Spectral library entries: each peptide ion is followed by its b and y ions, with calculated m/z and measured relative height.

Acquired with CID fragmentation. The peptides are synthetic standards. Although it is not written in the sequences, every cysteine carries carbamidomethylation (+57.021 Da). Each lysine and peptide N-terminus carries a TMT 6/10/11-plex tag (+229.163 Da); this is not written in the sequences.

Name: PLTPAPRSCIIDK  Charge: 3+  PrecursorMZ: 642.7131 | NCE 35
<peaks>
359.239, 3 <y4²⁺>;
376.276, 59 <y1>;
439.254, 6 <y5²⁺>;
440.307, 12 <b2>;
481.803, 19 <b7²⁺>;
482.770, 3 <y6²⁺>;
491.303, 16 <y2>;
525.319, 3 <b8²⁺>;
541.355, 31 <b3>;
604.387, 28 <y3>;
605.334, 16 <b9²⁺>;
609.347, 9 <y8²⁺>;
661.876, 41 <b10²⁺>;
693.392, 56 <y10²⁺>;
709.445, 25 <b5>;
717.471, 12 <y4>;
718.418, 19 <b11²⁺>;
743.916, 22 <y11²⁺>;
775.932, 100 <b12²⁺>;
800.458, 16 <y12²⁺>;
806.497, 6 <b6>;
877.501, 19 <y5>;
964.534, 9 <y6>
</peaks>

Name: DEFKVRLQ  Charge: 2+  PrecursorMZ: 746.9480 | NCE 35
<peaks>
258.169, 2 <y4²⁺>;
260.160, 1 <y2>;
345.197, 34 <b1>;
416.262, 6 <y3>;
436.798, 2 <y5²⁺>;
474.240, 12 <b2>;
489.787, 3 <b4²⁺>;
510.332, 14 <y6²⁺>;
515.330, 8 <y4>;
539.321, 5 <b5²⁺>;
574.853, 100 <y7²⁺>;
617.371, 71 <b6²⁺>;
621.308, 4 <b3>;
673.913, 76 <b7²⁺>;
872.588, 11 <y5>;
978.566, 6 <b4>;
1019.656, 14 <y6>;
1077.635, 4 <b5>;
1148.699, 26 <y7>;
1233.736, 2 <b6>;
1346.820, 3 <b7>
</peaks>

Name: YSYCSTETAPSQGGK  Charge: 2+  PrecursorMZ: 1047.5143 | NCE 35
<peaks>
376.276, 3 <y1>;
393.234, 6 <b1>;
433.297, 4 <y2>;
480.266, 8 <b2>;
490.319, 13 <y3>;
618.377, 5 <y4>;
643.329, 8 <b3>;
705.409, 6 <y5>;
802.462, 100 <y6>;
803.360, 40 <b4>;
873.499, 25 <y7>;
890.392, 8 <b5>;
974.547, 28 <y8>;
991.439, 9 <b6>;
1103.589, 11 <y9>;
1120.482, 28 <b7>;
1204.637, 12 <y10>;
1221.530, 29 <b8>;
1291.669, 13 <y11>;
1292.567, 47 <b9>;
1389.619, 1 <b10>;
1451.700, 9 <y12>;
1476.651, 2 <b11>;
1604.710, 5 <b12>;
1614.763, 5 <y13>;
1661.731, 1 <b13>;
1701.795, 8 <y14>;
1718.753, 2 <b14>
</peaks>

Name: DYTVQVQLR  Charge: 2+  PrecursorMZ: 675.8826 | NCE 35
<peaks>
288.203, 4 <y2>;
345.197, 84 <b1>;
416.262, 11 <y3>;
508.260, 27 <b2>;
515.330, 15 <y4>;
609.308, 48 <b3>;
643.389, 51 <y5>;
708.377, 45 <b4>;
742.457, 30 <y6>;
836.435, 100 <b5>;
843.505, 46 <y7>;
935.504, 52 <b6>;
1006.568, 94 <y8>;
1063.562, 46 <b7>;
1176.646, 26 <b8>
</peaks>

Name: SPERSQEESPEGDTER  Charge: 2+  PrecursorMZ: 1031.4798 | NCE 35
<peaks>
317.202, 5 <b1>;
405.209, 51 <y3>;
520.236, 3 <y4>;
543.298, 10 <b3>;
574.739, 1 <y10²⁺>;
577.258, 41 <y5>;
638.768, 5 <y11²⁺>;
678.833, 1 <b10²⁺>;
682.284, 2 <y12²⁺>;
699.399, 5 <b4>;
706.300, 5 <y6>;
743.355, 5 <b11²⁺>;
760.335, 13 <y13²⁺>;
771.865, 1 <b12²⁺>;
786.431, 6 <b5>;
803.353, 10 <y7>;
824.856, 4 <y14²⁺>;
829.379, 20 <b13²⁺>;
873.382, 28 <y15²⁺>;
879.903, 1 <b14²⁺>;
890.385, 51 <y8>;
914.489, 7 <b6>;
944.424, 8 <b15²⁺>;
1019.428, 21 <y9>;
1043.532, 24 <b7>;
1148.470, 3 <y10>;
1172.574, 63 <b8>;
1259.607, 14 <b9>;
1276.529, 3 <y11>;
1363.561, 15 <y12>;
1485.702, 71 <b11>;
1519.662, 7 <y13>;
1542.723, 6 <b12>;
1657.750, 100 <b13>;
1745.757, 2 <y15>;
1758.798, 4 <b14>;
1887.841, 39 <b15>
</peaks>

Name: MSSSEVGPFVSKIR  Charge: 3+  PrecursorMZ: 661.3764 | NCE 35
<peaks>
288.203, 3 <y2>;
323.234, 1 <y3²⁺>;
361.211, 14 <b1>;
366.750, 4 <y4²⁺>;
416.284, 6 <y5²⁺>;
448.243, 12 <b2>;
489.819, 9 <y6²⁺>;
535.275, 12 <b3>;
538.345, 54 <y7²⁺>;
566.856, 57 <y8²⁺>;
616.390, 75 <y9²⁺>;
622.307, 16 <b4>;
645.461, 16 <y3>;
680.911, 3 <y10²⁺>;
724.427, 22 <y11²⁺>;
732.493, 28 <y4>;
751.349, 100 <b5>;
767.943, 25 <y12²⁺>;
811.459, 75 <y13²⁺>;
831.561, 16 <y5>;
847.963, 41 <b12²⁺>;
850.418, 42 <b6>;
904.505, 64 <b13²⁺>;
907.439, 51 <b7>;
978.630, 12 <y6>;
1075.682, 20 <y7>;
1132.704, 26 <y8>;
1151.560, 6 <b9>;
1231.772, 6 <y9>;
1250.629, 3 <b10>;
1337.661, 1 <b11>;
1360.815, 1 <y10>;
1447.847, 1 <y11>
</peaks>